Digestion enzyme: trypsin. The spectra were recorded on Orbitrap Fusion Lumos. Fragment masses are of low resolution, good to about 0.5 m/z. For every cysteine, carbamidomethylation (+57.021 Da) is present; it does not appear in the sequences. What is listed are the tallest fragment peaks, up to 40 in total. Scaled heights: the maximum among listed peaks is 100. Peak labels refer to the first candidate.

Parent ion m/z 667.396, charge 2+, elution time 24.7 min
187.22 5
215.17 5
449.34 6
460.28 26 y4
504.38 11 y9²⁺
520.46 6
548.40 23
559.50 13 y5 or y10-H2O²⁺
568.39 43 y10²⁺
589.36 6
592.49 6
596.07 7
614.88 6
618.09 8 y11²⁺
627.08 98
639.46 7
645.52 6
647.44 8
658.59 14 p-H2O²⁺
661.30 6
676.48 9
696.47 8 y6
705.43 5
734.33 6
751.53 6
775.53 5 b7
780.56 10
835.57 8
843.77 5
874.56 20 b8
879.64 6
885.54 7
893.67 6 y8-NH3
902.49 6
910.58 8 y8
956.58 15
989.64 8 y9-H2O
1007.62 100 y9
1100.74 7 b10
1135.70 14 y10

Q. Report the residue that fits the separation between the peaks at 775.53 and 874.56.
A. Measured gap 99.03 versus residue mass 99.07: a match to valine (V).

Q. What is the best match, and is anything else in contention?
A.
#1 VVKPTLHVPESK [0.99]

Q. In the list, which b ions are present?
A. b7, b8 and b10.